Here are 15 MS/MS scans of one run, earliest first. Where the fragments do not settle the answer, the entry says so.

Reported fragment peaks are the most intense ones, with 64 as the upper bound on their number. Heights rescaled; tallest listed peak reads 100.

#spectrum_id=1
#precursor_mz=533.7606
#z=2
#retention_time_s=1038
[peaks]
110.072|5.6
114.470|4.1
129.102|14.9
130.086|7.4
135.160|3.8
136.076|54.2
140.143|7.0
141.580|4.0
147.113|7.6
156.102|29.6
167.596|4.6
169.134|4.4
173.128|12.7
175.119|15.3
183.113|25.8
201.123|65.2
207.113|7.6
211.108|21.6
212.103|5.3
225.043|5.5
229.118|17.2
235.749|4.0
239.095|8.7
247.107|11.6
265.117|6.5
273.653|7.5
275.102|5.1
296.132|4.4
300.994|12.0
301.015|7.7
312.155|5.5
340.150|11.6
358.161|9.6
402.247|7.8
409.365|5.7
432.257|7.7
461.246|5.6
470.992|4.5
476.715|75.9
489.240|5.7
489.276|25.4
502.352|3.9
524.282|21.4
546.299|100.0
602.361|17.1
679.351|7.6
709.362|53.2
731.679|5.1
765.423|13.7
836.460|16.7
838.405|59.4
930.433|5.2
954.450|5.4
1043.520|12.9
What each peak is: immonium Y 136.076 | y1 175.119 | a2 201.123 | b2-H2O 211.108 | b2 229.118 | y5^2+ 273.653 | b3-H2O 340.150 | b3 358.161 | y3 432.257 | y4 489.276 | y5 546.299 | y6 709.362 | y7 838.405
Peptide: EVEYGGGK[+72.0211]R
How sure: good

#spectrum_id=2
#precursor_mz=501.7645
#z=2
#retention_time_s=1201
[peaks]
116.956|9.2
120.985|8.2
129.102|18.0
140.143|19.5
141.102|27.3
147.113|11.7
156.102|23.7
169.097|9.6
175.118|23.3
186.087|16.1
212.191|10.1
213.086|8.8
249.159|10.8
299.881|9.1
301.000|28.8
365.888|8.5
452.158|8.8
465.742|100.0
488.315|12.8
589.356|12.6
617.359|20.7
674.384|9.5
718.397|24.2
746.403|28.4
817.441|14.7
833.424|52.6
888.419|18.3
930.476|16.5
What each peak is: y1 175.118 | b3 186.087 | y3 488.315 | y4 617.359 | y5 746.403 | y6 817.441
Peptide: GGAAEEIK[+72.0211]R
How sure: good

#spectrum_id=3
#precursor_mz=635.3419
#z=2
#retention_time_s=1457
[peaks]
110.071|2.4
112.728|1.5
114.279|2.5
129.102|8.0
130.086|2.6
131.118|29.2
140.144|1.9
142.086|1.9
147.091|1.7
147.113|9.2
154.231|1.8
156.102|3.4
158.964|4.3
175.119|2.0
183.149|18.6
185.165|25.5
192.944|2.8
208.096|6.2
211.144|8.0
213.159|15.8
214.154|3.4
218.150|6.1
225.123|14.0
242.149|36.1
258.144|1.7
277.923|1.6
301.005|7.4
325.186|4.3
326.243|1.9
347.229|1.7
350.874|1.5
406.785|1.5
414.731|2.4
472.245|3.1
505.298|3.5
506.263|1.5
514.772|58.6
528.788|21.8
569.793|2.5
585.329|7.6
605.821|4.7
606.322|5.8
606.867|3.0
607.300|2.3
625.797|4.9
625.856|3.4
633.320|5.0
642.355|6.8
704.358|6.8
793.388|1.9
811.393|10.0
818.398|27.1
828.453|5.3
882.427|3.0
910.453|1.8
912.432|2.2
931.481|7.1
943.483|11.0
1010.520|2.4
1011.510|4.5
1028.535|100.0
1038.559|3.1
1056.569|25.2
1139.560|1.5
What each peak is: y1-H2O 129.102 | y1-NH3 130.086 | y1 147.113 | internal PI-CO 183.149 | internal PI 211.144 | a2 214.154 | y2 218.150 | b2-NH3 225.123 | b2 242.149 | internal PIN 325.186 | y9-NH3^2+ 506.263 | y9^2+ 514.772 | y10-H2O^2+ 569.793 | y5 633.320 | y6 704.358 | y7 818.398 | y8 931.481 | y9-H2O 1010.520 | y9-NH3 1011.510 | y9 1028.535 | y10-NH3 1139.560
Peptide: LQPINANK[+58.0055]DAK
How sure: fair

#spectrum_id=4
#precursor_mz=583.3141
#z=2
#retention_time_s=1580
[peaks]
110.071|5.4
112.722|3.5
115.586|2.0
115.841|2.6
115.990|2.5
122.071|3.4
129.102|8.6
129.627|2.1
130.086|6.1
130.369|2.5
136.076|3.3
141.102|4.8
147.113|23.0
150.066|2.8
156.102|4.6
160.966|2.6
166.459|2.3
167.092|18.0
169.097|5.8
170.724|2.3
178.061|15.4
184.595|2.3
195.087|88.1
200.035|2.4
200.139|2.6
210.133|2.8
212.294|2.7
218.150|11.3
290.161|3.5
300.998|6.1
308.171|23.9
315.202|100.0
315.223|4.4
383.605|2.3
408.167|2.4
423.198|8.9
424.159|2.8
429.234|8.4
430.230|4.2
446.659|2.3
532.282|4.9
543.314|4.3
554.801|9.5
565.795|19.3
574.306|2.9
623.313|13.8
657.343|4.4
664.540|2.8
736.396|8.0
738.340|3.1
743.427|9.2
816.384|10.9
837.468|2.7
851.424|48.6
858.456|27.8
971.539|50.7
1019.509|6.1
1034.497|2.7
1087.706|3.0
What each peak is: immonium H 110.071 | y1-H2O 129.102 | y1-NH3 130.086 | internal PA-CO 141.102 | y1 147.113 | a2 167.092 | internal PA 169.097 | b2 195.087 | y2-H2O 200.139 | y2 218.150 | b3-H2O 290.161 | b3 308.171 | y3 315.202 | b4 423.198 | internal LDK[+72.0211] 429.234 | y4 430.230 | y5 543.314 | y9^2+ 554.801 | precursor-H2O^2+ 574.306 | b5 623.313 | b6 736.396 | y6 743.427 | b7 851.424 | y7 858.456 | y8 971.539 | b9 1019.509
Peptide: GHLDK[+72.0211]LDPAK
How sure: good

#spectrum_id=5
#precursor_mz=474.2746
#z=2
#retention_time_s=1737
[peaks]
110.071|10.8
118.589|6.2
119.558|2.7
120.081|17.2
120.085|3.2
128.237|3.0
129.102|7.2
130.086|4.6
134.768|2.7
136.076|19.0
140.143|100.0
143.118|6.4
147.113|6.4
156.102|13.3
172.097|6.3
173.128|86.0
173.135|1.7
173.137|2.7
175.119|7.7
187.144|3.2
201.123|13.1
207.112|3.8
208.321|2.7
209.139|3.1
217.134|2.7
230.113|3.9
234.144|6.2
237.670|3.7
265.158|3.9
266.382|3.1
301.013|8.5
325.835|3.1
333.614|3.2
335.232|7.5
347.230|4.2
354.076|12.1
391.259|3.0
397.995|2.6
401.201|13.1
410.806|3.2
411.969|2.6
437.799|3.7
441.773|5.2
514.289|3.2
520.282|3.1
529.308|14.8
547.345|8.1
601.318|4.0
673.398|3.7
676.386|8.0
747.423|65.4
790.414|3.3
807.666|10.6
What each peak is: y1-H2O 129.102 | y1-NH3 130.086 | y1 147.113 | a2 173.128 | b2 201.123 | y2 234.144 | y3 347.230 | b4 401.201 | internal IAEK[+72.0211] 514.289 | y4 547.345 | b5 601.318 | y5 676.386 | y6 747.423
Peptide: SIAEK[+72.0211]ISK
How sure: fair
Next best: LSAEVTSLK (speculative)
Different peptides fit this precursor.

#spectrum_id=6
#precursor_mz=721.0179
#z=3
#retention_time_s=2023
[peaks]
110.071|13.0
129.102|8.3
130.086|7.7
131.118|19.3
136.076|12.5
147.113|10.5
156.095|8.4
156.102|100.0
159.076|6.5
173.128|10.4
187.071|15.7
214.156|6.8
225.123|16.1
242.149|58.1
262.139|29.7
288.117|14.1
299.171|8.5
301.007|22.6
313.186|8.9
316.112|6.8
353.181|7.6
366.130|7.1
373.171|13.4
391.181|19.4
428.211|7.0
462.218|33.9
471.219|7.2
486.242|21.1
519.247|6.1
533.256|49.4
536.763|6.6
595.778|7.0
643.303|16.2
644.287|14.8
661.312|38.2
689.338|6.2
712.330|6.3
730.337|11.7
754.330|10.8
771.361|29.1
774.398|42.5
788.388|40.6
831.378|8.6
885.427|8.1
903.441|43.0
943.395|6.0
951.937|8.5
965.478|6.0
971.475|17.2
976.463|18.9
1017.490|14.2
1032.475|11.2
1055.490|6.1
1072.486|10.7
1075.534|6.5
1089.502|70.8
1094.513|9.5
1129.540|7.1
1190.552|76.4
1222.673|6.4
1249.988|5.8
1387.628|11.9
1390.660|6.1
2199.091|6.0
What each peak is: y1-H2O 129.102 | y1-NH3 130.086 | y1 147.113 | internal TG 159.076 | internal GE 187.071 | a2 214.156 | b2-NH3 225.123 | b2 242.149 | y2 262.139 | internal GET 288.117 | b3 299.171 | internal LQA 313.186 | internal GEE 316.112 | y3-H2O 373.171 | y3 391.181 | b4 428.211 | y4 462.218 | b8^2+ 486.242 | y5 533.256 | b9^2+ 536.763 | y11^2+ 595.778 | b6 643.303 | y6-NH3 644.287 | y6 661.312 | b7-NH3 754.330 | b7 771.361 | y7 774.398 | y8-H2O 885.427 | y8 903.441 | y17-NH3^2+ 951.937 | b8 971.475 | y9 1032.475 | b9-NH3 1055.490 | y10 1089.502 | b10 1129.540 | y11 1190.552 | b12 1387.628 | y12 1390.660
Peptide: LQGETNQK[+72.0211]TGEELQAAEDK
How sure: good

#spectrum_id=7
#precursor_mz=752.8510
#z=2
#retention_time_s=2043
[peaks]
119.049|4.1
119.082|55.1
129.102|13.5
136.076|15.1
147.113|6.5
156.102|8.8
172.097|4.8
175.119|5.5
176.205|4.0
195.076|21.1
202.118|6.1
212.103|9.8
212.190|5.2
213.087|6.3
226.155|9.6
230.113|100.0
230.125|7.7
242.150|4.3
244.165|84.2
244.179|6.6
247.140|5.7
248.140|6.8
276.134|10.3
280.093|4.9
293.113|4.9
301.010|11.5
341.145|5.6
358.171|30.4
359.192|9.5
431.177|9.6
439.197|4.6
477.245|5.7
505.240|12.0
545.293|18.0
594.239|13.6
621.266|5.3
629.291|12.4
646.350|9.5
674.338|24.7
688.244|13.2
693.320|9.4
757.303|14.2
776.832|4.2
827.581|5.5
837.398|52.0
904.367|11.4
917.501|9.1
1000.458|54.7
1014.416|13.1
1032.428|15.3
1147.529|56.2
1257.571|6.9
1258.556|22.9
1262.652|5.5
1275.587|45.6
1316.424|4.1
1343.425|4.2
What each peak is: y1-H2O 129.102 | immonium Y 136.076 | y1 147.113 | a2 202.118 | b2-H2O 212.103 | b2-NH3 213.087 | y2-H2O 226.155 | b2 230.113 | y2 244.165 | internal QF-CO 248.140 | internal QF 276.134 | internal YE 293.113 | b3-NH3 341.145 | b3 358.171 | y3 359.192 | internal EK[+58.0055]D 431.177 | internal QFY 439.197 | a4 477.245 | b4 505.240 | y4 545.293 | internal YEK[+58.0055]D 594.239 | y9-H2O^2+ 629.291 | y5 674.338 | y10-H2O^2+ 693.320 | y6 837.398 | y7 1000.458 | y8 1147.529 | y9-H2O 1257.571 | y9-NH3 1258.556 | y9 1275.587
Peptide: TQQFYYEK[+58.0055]DPK
How sure: fair

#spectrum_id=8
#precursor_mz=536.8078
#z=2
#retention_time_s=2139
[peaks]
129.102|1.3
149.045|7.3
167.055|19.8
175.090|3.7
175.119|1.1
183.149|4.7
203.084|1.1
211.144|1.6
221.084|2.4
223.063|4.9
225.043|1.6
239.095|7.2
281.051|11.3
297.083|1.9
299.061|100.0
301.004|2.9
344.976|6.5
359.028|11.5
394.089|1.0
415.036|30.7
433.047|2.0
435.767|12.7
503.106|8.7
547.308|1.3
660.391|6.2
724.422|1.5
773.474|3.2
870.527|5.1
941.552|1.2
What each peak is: y1-H2O 129.102 | a2 175.090 | b2 203.084 | y7^2+ 435.767 | y4 547.308 | y5 660.391 | y6 773.474 | y7 870.527
Peptide: MAPILK[+72.0211]AEK
How sure: speculative

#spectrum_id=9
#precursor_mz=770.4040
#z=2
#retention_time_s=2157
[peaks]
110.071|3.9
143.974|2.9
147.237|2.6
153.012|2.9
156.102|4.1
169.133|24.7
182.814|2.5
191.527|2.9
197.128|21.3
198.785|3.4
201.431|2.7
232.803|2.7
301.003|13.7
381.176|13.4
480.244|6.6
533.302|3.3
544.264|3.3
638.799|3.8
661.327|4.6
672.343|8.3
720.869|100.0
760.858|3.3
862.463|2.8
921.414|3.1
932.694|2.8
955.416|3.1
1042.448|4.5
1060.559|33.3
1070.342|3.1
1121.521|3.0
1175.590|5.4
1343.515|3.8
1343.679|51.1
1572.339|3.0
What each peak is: a2 169.133 | b2 197.128 | internal PPAD 381.176 | b5 480.244 | y5 533.302 | y12^2+ 672.343 | y13^2+ 720.869 | y7 862.463 | y9 1060.559 | y10 1175.590 | y12 1343.679
Peptide: VPPADPTK[+72.0211]EISGTR
How sure: tentative

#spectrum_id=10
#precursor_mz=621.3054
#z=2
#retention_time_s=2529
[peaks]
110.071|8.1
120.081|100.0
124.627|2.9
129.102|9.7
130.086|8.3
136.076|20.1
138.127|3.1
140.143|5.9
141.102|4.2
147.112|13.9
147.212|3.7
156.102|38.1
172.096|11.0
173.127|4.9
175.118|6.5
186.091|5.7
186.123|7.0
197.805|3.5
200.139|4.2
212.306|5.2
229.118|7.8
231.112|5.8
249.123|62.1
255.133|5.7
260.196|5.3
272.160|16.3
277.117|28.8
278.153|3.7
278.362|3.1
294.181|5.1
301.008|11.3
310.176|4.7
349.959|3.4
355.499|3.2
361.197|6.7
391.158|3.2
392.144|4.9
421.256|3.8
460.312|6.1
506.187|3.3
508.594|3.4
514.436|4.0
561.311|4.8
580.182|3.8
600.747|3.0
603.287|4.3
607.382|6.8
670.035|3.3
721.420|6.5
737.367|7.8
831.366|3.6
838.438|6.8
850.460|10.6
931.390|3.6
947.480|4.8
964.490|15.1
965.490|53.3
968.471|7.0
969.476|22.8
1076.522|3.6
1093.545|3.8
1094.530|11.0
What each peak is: immonium F 120.081 | y1-H2O 129.102 | y1-NH3 130.086 | y1 147.112 | a2 249.123 | y2 260.196 | b2 277.117 | internal ENF 391.158 | b3 392.144 | y3 460.312 | internal DENF 506.187 | y4 607.382 | y5 721.420 | y6 850.460 | y7-H2O 947.480 | y7 965.490 | y8-H2O 1076.522 | y8 1094.530
Peptide: FEDENFK[+72.0211]LK
How sure: good

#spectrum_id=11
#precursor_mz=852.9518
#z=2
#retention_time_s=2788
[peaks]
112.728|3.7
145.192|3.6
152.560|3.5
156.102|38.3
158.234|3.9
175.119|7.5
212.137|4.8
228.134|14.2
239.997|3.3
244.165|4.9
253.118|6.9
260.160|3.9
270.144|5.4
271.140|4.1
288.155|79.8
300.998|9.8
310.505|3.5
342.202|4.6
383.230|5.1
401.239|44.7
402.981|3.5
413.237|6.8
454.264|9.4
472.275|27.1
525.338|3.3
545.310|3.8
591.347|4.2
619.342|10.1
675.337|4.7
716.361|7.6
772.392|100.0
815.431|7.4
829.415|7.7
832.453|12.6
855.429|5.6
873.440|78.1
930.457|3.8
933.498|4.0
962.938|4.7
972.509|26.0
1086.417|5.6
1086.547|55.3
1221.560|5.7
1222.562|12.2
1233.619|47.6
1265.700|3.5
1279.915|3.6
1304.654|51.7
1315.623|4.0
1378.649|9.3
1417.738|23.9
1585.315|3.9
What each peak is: y1 175.119 | internal QV 228.134 | a2 260.160 | b2-H2O 270.144 | b2 288.155 | b3-H2O 383.230 | b3 401.239 | b4-H2O 454.264 | b4 472.275 | a5 591.347 | b5 619.342 | y6 675.337 | b13^2+ 716.361 | y7 772.392 | b7-NH3 815.431 | b7 832.453 | y8-H2O 855.429 | y8 873.440 | b8 933.498 | y9 972.509 | y10 1086.547 | y11 1233.619 | y12 1304.654 | y13 1417.738
Peptide: SK[+72.0211]IAFNVTPGSEQVR
How sure: good

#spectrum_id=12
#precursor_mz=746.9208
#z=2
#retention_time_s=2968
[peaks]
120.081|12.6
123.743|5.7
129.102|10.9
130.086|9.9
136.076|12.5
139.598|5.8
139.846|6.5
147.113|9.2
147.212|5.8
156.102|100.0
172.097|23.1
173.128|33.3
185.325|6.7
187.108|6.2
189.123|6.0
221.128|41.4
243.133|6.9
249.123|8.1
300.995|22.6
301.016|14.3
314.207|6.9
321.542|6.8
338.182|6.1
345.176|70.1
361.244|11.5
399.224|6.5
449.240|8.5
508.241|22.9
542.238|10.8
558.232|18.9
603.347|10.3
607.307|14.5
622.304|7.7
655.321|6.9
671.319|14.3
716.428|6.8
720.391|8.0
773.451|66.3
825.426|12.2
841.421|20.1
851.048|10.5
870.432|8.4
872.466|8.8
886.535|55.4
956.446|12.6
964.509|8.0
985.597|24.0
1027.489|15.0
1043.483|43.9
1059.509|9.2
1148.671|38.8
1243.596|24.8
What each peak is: y1-H2O 129.102 | y1-NH3 130.086 | immonium Y 136.076 | y1 147.113 | b3 345.176 | y3 361.244 | b4 508.241 | y5 603.347 | b5 607.307 | y6 716.428 | b6 720.391 | y7 773.451 | y8 886.535 | y9 985.597 | y10 1148.671
Peptide: SGK[+72.0211]YVLGLNQTLK
How sure: good

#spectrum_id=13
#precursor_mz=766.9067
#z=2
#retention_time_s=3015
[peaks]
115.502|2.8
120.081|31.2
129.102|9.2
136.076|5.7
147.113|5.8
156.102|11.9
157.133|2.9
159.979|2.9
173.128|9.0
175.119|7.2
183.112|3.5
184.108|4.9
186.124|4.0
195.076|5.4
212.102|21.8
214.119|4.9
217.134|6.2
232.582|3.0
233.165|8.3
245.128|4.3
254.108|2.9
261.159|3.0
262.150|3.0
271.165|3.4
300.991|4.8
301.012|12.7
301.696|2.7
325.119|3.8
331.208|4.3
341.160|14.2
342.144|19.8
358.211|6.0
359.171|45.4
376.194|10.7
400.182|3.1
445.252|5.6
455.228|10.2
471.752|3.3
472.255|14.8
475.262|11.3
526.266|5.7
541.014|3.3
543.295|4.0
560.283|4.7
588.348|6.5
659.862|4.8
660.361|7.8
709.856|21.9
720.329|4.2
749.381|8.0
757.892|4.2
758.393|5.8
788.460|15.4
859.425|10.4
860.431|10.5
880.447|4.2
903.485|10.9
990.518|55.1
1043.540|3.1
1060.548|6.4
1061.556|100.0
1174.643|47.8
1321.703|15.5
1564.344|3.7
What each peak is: immonium F 120.081 | y1 175.119 | a2 184.108 | internal VN-CO 186.124 | b2-NH3 195.076 | b2 212.102 | internal VN 214.119 | internal PF-CO 217.134 | internal FL-CO 233.165 | internal PF 245.128 | internal FL 261.159 | y2 262.150 | b3-H2O 341.160 | b3-NH3 342.144 | internal PFL 358.211 | b3 359.171 | y3 376.194 | b4-NH3 455.228 | b4 472.255 | y4 475.262 | b5-NH3 526.266 | b5 543.295 | y5 588.348 | precursor-H2O^2+ 757.892 | precursor-NH3^2+ 758.393 | y6 788.460 | y7 903.485 | y8 990.518 | y9-H2O 1043.540 | y9 1061.556 | y10 1174.643 | y11 1321.703
Peptide: NPFLASDK[+72.0211]LVNSR
How sure: good

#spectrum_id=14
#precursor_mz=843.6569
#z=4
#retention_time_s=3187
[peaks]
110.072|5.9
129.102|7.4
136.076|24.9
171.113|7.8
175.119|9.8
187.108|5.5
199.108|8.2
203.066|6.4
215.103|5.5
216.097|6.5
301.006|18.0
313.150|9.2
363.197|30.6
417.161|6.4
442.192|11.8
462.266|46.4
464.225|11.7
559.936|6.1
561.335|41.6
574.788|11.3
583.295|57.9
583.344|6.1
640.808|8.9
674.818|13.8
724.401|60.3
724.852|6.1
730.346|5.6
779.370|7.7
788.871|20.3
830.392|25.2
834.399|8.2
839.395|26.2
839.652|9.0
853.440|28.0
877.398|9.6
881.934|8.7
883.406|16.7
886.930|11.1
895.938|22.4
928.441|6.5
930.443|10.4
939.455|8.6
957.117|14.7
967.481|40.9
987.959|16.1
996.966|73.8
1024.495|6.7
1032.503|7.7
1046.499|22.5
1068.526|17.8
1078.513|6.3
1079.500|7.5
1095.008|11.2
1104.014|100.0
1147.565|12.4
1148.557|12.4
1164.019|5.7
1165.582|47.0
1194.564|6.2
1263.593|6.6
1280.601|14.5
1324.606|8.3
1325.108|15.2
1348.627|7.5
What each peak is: immonium H 110.072 | immonium Y 136.076 | internal PT-CO 171.113 | y1 175.119 | internal VS 187.108 | internal PT 199.108 | internal SD 203.066 | internal DV 215.103 | internal TN 216.097 | internal PTN 313.150 | y3 363.197 | internal SDVD 417.161 | internal PTNE 442.192 | y4 462.266 | b4-H2O 464.225 | b14^3+ 559.936 | y5 561.335 | y10^2+ 583.295 | y11^2+ 640.808 | b11^2+ 674.818 | y6 724.401 | b13^2+ 788.871 | b14-H2O^2+ 830.392 | b14^2+ 839.395 | y7 853.440 | b23^3+ 883.406 | b15-H2O^2+ 886.930 | b15^2+ 895.938 | b16-H2O^2+ 930.443 | b16^2+ 939.455 | y8 967.481 | b17-H2O^2+ 987.959 | b17^2+ 996.966 | b18^2+ 1046.499 | y9 1068.526 | b19-H2O^2+ 1095.008 | b19^2+ 1104.014 | y10-H2O 1147.565 | y10-NH3 1148.557 | y10 1165.582 | y11-NH3 1263.593 | y11 1280.601 | b23^2+ 1324.606 | b23^2+ iso1 1325.108 | b11 1348.627
Peptide: TDKHPPK[+72.0211]NWGDVETLSDVDPTNEYVVSTR
How sure: fair
Next best: TDK[+72.0211]HPPKNWGDVETLSDVDPTNEYVVSTR (speculative)
Positional isomers that this scan does not fully resolve.

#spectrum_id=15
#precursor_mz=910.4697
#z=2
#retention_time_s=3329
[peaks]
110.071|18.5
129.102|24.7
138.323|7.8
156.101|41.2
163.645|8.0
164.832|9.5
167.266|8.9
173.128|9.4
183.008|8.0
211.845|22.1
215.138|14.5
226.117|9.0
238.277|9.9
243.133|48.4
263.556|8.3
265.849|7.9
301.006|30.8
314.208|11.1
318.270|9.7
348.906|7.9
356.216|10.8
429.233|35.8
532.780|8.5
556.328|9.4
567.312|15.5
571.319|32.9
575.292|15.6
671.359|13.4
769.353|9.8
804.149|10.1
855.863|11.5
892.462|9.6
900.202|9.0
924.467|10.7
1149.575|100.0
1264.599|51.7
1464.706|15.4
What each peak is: y1-H2O 129.102 | a2 215.138 | internal PQ 226.117 | b2 243.133 | internal LK[+72.0211] 314.208 | b3 356.216 | internal LK[+72.0211]D 429.233 | b4 556.328 | y5 567.312 | y10^2+ 575.292 | b5 671.359 | y8 924.467 | y10 1149.575 | y11 1264.599 | y12 1464.706
Peptide: LELK[+72.0211]DPQLEDSGLYK
How sure: tentative

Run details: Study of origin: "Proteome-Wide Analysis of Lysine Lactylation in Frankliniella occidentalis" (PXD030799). Organism: Frankliniella sp. BIOUG14947-G11. Sample conditions: material: whole insect; extract: anti-lactyllysine immunoaffinity enrichment. Digestion protease: trypsin. Data were collected with HCD fragmentation on Q Exactive HF.